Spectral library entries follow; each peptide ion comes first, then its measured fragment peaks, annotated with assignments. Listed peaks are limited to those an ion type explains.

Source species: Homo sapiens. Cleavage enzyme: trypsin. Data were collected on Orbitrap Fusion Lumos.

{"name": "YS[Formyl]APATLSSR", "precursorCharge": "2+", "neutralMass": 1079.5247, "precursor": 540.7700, "data": [[136.076, 48, "imm(Y)"], [141.102, 8, "int(AP-CO)"], [169.097, 12, "int(AP)"], [175.119, 3, "y1"], [240.134, 3, "int(APA)"], [251.102, 9, "a2"], [252.134, 2, "int(PAT-H2O)"], [262.151, 2, "y2"], [270.145, 3, "int(PAT)"], [279.097, 8, "b2"], [349.182, 10, "y3"], [357.200, 15, "y7-H2O++"], [366.205, 56, "y7++"], [392.719, 3, "y8-H2O++"], [401.724, 13, "y8++"], [462.266, 12, "y4"], [563.314, 28, "y5"], [634.352, 29, "y6"], [713.393, 3, "y7-H2O"], [731.404, 100, "y7"], [802.441, 24, "y8"], [899.458, 4, "y9-H2O"], [917.468, 30, "y9"]]}
Reliability: 0.90

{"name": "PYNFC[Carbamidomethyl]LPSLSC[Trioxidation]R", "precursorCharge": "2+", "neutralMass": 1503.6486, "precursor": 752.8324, "data": [[120.081, 11, "imm(F)"], [136.076, 8, "imm(Y)"], [175.119, 35, "y1"], [233.128, 13, "a2"], [261.123, 10, "b2"], [326.112, 17, "y2"], [375.166, 23, "b3"], [413.144, 25, "y3"], [494.239, 7, "a4"], [522.233, 9, "b4"], [526.229, 13, "y4"], [613.261, 11, "y5"], [665.235, 5, "b5-NH3"], [682.264, 9, "b5"], [692.302, 7, "y6-H2O"], [710.313, 100, "y6"], [767.353, 6, "a6"], [778.324, 6, "b6-NH3"], [795.349, 7, "b6"], [823.397, 10, "y7"]]}
Reliability: 0.90

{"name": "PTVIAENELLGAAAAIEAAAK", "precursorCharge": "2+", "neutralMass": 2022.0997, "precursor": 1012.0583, "data": [[181.097, 37, "b2-H2O"], [199.107, 34, "b2"], [280.165, 58, "b3-H2O"], [298.176, 76, "b3"], [360.223, 18, "y4"], [383.265, 23, "a4"], [411.259, 36, "b4"], [482.298, 18, "b5"], [489.266, 28, "y5"], [602.351, 16, "y6"], [611.340, 22, "b6"], [673.387, 20, "y7"], [725.381, 19, "b7"], [744.424, 16, "y8"], [815.461, 35, "y9"], [854.425, 49, "b8"], [886.503, 20, "y10"], [943.520, 100, "y11"], [967.513, 27, "b9"], [1056.603, 66, "y12"], [1169.686, 38, "y13"], [1298.730, 19, "y14"], [1412.774, 26, "y15"], [1541.816, 21, "y16"], [1612.852, 36, "y17"]]}
Reliability: 0.99

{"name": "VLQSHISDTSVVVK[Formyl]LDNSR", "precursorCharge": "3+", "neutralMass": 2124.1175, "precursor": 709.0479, "data": [[171.149, 10, "int(VV-CO)"], [175.119, 9, "y1"], [185.165, 5, "a2"], [199.144, 7, "int(VV)"], [256.165, 9, "int(VK[Formyl])"], [262.151, 6, "y2"], [355.233, 6, "int(VVK[Formyl])"], [376.194, 23, "y3"], [380.700, 11, "y6++"], [430.235, 12, "y7++"], [479.769, 5, "y8++"], [491.220, 45, "y4"], [525.764, 20, "b10-H2O++"], [534.769, 5, "b10++"], [565.311, 6, "b5"], [575.298, 13, "b11-H2O++"], [584.304, 6, "b11++"], [604.305, 67, "y5"], [678.393, 15, "b6"], [760.394, 88, "y6"], [859.463, 100, "y7"], [880.450, 8, "b8"], [958.531, 59, "y8"], [981.501, 9, "b9"], [1050.521, 44, "b10-H2O"], [1068.531, 28, "b10"], [1149.589, 35, "b11-H2O"], [1167.600, 27, "b11"], [1266.668, 22, "b12"], [1365.734, 8, "b13"]]}
Reliability: 0.90